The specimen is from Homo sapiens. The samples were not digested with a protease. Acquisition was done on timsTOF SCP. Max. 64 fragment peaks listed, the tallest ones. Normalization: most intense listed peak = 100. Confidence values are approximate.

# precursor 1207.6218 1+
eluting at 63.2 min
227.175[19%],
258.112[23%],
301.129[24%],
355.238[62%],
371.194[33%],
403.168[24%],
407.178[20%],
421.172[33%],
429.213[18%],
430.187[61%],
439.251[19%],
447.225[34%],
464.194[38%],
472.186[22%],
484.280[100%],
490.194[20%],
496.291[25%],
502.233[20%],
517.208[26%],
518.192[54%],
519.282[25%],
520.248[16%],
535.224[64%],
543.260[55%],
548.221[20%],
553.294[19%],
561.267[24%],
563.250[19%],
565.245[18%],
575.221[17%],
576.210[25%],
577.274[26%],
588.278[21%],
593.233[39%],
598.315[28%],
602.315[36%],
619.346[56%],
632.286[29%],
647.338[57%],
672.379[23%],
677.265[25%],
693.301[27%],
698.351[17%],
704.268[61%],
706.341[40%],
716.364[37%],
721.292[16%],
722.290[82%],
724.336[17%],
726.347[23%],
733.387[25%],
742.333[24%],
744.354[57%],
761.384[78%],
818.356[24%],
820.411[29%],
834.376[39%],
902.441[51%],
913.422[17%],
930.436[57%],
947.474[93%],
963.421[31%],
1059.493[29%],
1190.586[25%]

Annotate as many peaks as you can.
b2	227.175
b3	355.238
LQE internal	371.194
QEY-H2O internal	403.168
QEY internal	421.172
y3-H2O	429.213
y3	447.225
YNW internal	464.194
b4	484.280
QEYN internal	535.224
y4-H2O	543.260
y4	561.267
EYNW internal	593.233
a5	619.346
b5	647.338
y5-H2O	706.341
y5	724.336
a6	733.387
b6-NH3	744.354
b6	761.384
b7-NH3	930.436
b7	947.474
y7-H2O	963.421
b8-NH3	1059.493
prec-NH3	1190.586

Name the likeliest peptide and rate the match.
1. LLQEYNWEL | 99%

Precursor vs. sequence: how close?
By calculation the m/z is 1207.5994, which means an error of +18.6 ppm.

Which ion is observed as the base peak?
The ion at m/z 484.280 is b4, corresponding to the first 4 residues (LLQE), charge 1+.

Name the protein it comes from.
Glutamate decarboxylase 2 (GAD2, Q05329), residues 141 to 149.

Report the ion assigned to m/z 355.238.
m/z 355.238 is due to b3, that is, the first 3 residues (LLQ), charge 1+.